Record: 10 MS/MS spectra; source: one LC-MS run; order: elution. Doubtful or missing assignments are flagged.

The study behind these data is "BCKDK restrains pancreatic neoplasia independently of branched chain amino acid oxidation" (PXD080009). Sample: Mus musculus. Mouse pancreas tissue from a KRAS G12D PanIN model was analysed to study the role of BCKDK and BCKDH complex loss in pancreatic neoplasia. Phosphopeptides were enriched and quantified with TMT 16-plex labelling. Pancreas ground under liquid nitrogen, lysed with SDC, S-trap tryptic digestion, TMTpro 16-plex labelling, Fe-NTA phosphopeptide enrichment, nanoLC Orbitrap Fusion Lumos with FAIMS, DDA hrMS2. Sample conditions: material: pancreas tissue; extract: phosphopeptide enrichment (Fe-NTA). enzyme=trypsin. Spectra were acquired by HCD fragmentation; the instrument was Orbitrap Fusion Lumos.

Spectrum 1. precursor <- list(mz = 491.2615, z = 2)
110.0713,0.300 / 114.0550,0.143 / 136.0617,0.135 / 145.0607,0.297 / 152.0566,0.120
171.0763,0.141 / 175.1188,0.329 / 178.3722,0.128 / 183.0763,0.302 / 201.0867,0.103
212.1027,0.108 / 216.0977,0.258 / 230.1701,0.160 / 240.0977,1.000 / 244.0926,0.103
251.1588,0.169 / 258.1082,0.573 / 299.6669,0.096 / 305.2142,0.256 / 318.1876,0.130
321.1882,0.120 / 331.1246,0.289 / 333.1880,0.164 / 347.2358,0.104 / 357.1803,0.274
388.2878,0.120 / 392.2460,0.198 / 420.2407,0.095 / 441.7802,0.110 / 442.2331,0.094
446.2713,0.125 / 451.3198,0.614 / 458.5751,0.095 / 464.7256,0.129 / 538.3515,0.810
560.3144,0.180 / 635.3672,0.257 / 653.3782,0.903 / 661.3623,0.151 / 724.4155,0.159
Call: [Acetyl]-ASGADSK[TMTpro]
Certainty: very high
Modifications: acetylation on the N-terminus and a TMTpro tag on K7
Monoisotopic mass: 980.5099 Da
Precursor mass error: -1.5 ppm
Bond coverage: 6 of 6
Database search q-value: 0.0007
Neutral mass: 980.508 Da
Annotation: 114.0550: b1, 145.0607: internal SG, 183.0763: b2-H2O, 201.0867: b2, 216.0977: internal SGA, 240.0977: b3-H2O, 244.0926: internal GAD, 258.1082: b3, 305.2142: tag ion, 331.1246: internal SGAD, 451.3198: y1, 538.3515: y2, 635.3672: y3-H2O, 653.3782: y3, 724.4155: y4

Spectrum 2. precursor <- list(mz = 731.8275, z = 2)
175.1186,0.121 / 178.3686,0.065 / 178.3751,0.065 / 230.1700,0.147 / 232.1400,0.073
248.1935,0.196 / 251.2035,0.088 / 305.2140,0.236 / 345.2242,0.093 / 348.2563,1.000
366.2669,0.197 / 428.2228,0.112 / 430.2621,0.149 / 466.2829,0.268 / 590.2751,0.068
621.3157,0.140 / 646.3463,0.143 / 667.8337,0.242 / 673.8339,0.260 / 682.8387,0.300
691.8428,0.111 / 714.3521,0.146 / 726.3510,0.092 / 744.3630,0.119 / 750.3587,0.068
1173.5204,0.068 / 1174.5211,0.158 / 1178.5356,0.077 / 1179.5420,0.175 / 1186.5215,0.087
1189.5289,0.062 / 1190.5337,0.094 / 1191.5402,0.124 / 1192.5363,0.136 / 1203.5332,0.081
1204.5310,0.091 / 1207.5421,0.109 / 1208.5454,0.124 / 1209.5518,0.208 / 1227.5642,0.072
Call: [TMTpro]-NSDENSS[Phospho]IGR
Certainty: low
Other candidates: [TMTpro]-NSDENS[Phospho]SIGR (low)
Positional isomers that this scan does not fully resolve.
Neutral mass: 1461.640 Da
Annotation (top candidate): 175.1186: y1, 232.1400: y2, 305.2140: tag ion, 345.2242: y3, 621.3157: b3, 682.8387: prec-H3PO4++, 744.3630: y7-H3PO4, 750.3587: b4

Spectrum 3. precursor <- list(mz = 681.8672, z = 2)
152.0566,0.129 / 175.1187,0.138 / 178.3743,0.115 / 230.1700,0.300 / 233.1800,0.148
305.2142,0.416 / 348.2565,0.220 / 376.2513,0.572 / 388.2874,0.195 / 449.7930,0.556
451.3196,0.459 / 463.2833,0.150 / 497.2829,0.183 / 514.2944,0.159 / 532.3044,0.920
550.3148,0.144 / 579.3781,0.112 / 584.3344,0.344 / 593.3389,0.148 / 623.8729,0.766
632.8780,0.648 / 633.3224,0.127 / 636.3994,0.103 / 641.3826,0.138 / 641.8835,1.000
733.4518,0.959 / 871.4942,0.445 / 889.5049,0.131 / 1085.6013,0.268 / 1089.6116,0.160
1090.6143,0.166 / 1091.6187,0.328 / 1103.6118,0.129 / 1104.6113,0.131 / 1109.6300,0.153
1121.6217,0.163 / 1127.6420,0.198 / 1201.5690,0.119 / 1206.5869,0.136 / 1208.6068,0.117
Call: [TMTpro]-ASS[Phospho]PGQK[TMTpro]
Certainty: very high
Modifications: a TMTpro tag on the N-terminus, phosphorylation on S3 and a TMTpro tag on K7
Monoisotopic mass: 1361.7201 Da
Precursor mass error: -0.2 ppm
Bond coverage: 6 of 6
Neutral mass: 1361.720 Da
Annotation: 305.2142: tag ion, 348.2565: a1, 376.2513: b1, 451.3196: y1, 463.2833: b2, 532.3044: b3-H3PO4, 579.3781: y2, 632.8780: prec-H3PO4++, 636.3994: y3, 733.4518: y4, 889.5049: y6-H3PO4

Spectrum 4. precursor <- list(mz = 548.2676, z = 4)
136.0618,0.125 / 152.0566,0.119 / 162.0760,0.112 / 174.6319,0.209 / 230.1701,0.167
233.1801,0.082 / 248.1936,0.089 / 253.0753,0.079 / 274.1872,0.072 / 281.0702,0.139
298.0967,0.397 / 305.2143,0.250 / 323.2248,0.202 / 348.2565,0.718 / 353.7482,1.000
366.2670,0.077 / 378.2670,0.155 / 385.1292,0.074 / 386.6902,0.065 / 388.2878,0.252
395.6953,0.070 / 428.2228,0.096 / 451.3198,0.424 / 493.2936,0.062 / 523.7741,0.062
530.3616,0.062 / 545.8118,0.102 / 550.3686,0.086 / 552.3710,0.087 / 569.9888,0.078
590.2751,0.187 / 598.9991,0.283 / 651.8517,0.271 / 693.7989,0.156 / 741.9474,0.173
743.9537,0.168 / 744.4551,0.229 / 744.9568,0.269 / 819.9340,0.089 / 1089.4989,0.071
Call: [TMTpro]-C[Carbamidomethyl]HSTPDS[Phospho]AEDVRK[TMTpro]
Certainty: high
Modifications: a TMTpro tag on the N-terminus, carbamidomethylation on C1, phosphorylation on S7 and a TMTpro tag on K13
Monoisotopic mass: 2189.0433 Da
Precursor mass error: -0.9 ppm
Bond coverage: 3 of 12
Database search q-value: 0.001
Neutral mass: 2189.041 Da
Annotation: 305.2143: tag ion, 353.7482: y3++, 386.6902: b4-H2O++, 395.6953: b4++, 451.3198: y1, 523.7741: prec-H3PO4++++, 545.8118: y7-H3PO4++, 651.8517: y9-H3PO4++, 693.7989: b10-H3PO4++

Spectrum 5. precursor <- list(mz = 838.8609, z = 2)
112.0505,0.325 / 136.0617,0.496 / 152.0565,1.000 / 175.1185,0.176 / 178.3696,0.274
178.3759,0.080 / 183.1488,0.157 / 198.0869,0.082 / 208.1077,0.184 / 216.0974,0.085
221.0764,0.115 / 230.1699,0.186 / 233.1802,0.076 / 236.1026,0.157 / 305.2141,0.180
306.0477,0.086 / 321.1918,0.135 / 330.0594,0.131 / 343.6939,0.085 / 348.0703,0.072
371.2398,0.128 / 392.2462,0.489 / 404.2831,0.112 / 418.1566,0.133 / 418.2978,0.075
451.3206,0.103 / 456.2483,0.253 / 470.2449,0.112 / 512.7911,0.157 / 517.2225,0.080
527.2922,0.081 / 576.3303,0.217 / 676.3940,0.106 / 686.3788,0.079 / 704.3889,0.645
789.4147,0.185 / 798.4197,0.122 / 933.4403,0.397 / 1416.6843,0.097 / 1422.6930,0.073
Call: [TMTpro]-SPSQC[Carbamidomethyl]S[Phospho]PIQSSD
Certainty: moderate
Other candidates: [TMTpro]-SPSQC[Carbamidomethyl]SPIQS[Phospho]SD (very low)
Positional isomers that this scan does not fully resolve.
Neutral mass: 1675.707 Da
Annotation (top candidate): 221.0764: y2, 305.2141: tag ion, 392.2462: b1, 418.1566: y4-H2O, 576.3303: b3, 676.3940: a4, 686.3788: b4-H2O, 704.3889: b4, 933.4403: b6-H3PO4

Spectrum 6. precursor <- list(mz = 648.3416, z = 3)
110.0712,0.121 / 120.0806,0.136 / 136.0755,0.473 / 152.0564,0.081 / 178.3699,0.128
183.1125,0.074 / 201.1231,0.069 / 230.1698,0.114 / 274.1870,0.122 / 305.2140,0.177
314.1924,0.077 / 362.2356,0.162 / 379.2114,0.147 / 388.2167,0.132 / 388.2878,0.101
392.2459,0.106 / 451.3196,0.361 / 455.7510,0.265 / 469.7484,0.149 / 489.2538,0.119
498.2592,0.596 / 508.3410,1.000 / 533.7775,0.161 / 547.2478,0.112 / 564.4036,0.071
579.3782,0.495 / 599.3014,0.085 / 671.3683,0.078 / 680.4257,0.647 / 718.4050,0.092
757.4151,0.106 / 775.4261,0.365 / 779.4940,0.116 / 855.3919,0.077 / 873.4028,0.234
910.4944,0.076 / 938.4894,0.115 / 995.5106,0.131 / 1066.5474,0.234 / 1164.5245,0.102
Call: [TMTpro]-SLS[Phospho]GSGYGAVTAGK[TMTpro]
Certainty: high
Other candidates: [TMTpro]-SLSGS[Phospho]GYGAVTAGK[TMTpro] (very low)
Positional isomers that this scan does not fully resolve.
Modifications: a TMTpro tag on the N-terminus, phosphorylation on S3 and a TMTpro tag on K14
Monoisotopic mass: 1942.0058 Da
Precursor mass error: -1.5 ppm
Bond coverage: 7 of 13
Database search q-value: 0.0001
Neutral mass: 1942.003 Da
Annotation (top candidate): 136.0755: imm(Y), 183.1125: internal VT-H2O, 201.1231: internal VT, 305.2140: tag ion, 392.2459: b1, 451.3196: y1, 508.3410: y2, 579.3782: y3, 680.4257: y4, 718.4050: b5-H3PO4, 775.4261: b6-H3PO4, 779.4940: y5, 855.3919: b6-H2O, 873.4028: b6, 938.4894: b7-H3PO4, 995.5106: b8-H3PO4, 1066.5474: b9-H3PO4, 1164.5245: b9

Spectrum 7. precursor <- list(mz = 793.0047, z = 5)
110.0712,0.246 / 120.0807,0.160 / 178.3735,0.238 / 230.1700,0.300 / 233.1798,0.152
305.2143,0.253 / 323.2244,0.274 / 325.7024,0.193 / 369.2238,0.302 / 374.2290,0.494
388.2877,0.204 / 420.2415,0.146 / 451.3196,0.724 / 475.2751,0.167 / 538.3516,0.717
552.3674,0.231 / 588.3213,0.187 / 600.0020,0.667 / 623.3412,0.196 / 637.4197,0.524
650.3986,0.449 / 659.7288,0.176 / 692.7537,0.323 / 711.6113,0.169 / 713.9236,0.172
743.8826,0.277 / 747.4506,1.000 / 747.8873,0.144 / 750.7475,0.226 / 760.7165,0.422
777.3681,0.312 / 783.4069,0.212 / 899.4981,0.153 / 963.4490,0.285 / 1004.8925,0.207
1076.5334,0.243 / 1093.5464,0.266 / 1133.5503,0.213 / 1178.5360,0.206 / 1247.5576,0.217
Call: [TMTpro]-REYPVPSLPTRQS[Phospho]PLQNHLEDNEEPPALPPR
Certainty: very low
Other candidates: [TMTpro]-REYPVPS[Phospho]LPTRQSPLQNHLEDNEEPPALPPR (very low)
Positional isomers that this scan does not fully resolve.
Neutral mass: 3959.987 Da
Annotation (top candidate): 110.0712: imm(H), 305.2143: tag ion, 325.7024: y6++, 369.2238: y3, 374.2290: y7++, 475.2751: b5++, 650.3986: y6, 747.4506: y7, 783.4069: b17+++, 899.4981: b13-H3PO4++

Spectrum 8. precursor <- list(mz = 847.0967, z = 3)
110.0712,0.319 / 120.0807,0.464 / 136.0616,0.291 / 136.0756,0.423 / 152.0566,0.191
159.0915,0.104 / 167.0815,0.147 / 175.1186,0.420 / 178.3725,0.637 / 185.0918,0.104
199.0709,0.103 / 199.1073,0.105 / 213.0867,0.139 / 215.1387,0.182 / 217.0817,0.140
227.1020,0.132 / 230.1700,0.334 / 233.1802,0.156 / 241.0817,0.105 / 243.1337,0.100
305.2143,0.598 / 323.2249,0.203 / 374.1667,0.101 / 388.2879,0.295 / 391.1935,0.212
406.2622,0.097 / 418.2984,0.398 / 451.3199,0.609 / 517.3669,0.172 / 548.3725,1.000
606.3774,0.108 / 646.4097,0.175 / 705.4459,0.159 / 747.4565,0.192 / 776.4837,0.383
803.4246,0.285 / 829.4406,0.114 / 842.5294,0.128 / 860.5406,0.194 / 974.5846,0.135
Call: [TMTpro]-IVETINS[Phospho]DSDSEFGIPK[TMTpro]
Certainty: very low
Other candidates: [TMTpro]-IVETINSDS[Phospho]DSEFGIPK[TMTpro] (very low); [TMTpro]-IVETINSDSDS[Phospho]EFGIPK[TMTpro] (very low)
Positional isomers that this scan does not fully resolve.
Neutral mass: 2538.268 Da
Annotation (top candidate): 120.0807: imm(F), 305.2143: tag ion, 418.2984: b1, 451.3199: y1, 517.3669: b2, 548.3725: y2, 646.4097: b3, 747.4565: b4, 842.5294: b5-H2O, 860.5406: b5, 974.5846: b6

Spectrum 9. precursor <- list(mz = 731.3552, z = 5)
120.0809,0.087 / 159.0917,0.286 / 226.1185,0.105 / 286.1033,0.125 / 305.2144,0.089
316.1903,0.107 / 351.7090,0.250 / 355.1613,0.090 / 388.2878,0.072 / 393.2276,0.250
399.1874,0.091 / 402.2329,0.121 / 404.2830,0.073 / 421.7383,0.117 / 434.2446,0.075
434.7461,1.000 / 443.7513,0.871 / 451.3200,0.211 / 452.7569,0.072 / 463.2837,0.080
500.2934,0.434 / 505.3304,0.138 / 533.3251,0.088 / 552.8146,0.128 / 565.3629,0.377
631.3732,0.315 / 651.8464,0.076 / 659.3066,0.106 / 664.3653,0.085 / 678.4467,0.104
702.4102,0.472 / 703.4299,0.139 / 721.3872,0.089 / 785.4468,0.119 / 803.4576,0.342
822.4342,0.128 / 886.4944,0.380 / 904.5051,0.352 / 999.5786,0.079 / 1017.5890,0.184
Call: [TMTpro]-VEMGTS[Phospho]SQNDVDMSWIPQETLNQINK[TMTpro]
Certainty: low
Other candidates: [TMTpro]-VEMGTSS[Phospho]QNDVDMSWIPQETLNQINK[TMTpro] (very low); [TMTpro]-VEMGTSSQNDVDMS[Phospho]WIPQETLNQINK[TMTpro] (very low); [TMTpro]-VEMGTSSQNDVDMSWIPQET[Phospho]LNQINK[TMTpro] (very low)
Positional isomers that this scan does not fully resolve.
Neutral mass: 3651.740 Da
Annotation (top candidate): 159.0917: imm(W), 305.2144: tag ion, 404.2830: b1, 451.3200: y1, 505.3304: a2, 533.3251: b2, 565.3629: y2, 664.3653: b3, 678.4467: y3, 721.3872: b4, 822.4342: b5

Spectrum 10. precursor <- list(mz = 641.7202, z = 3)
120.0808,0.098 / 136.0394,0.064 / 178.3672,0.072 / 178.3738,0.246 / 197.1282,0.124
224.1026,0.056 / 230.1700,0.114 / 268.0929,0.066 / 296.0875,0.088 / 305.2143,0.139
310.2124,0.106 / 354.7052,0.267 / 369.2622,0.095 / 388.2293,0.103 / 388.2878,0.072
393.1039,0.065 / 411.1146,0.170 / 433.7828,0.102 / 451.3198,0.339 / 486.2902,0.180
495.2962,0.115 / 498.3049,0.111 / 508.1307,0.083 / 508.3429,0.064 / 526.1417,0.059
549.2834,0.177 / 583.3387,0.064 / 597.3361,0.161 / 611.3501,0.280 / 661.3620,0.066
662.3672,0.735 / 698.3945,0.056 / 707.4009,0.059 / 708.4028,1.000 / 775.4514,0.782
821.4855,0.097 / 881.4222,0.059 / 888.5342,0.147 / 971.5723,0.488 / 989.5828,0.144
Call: [TMTpro]-EDILLTLLPC[Carbamidomethyl]K[TMTpro]
Certainty: very high
Modifications: a TMTpro tag on the N-terminus, carbamidomethylation on C10 and a TMTpro tag on K11
Monoisotopic mass: 1922.1408 Da
Precursor mass error: -1.0 ppm
Bond coverage: 9 of 10
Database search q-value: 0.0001
Neutral mass: 1922.139 Da
Annotation: 305.2143: tag ion, 354.7052: y3++, 451.3198: y1, 549.2834: b2, 611.3501: y2, 662.3672: b3, 708.4028: y3, 775.4514: b4, 821.4855: y4, 888.5342: b5, 971.5723: b6-H2O, 989.5828: b6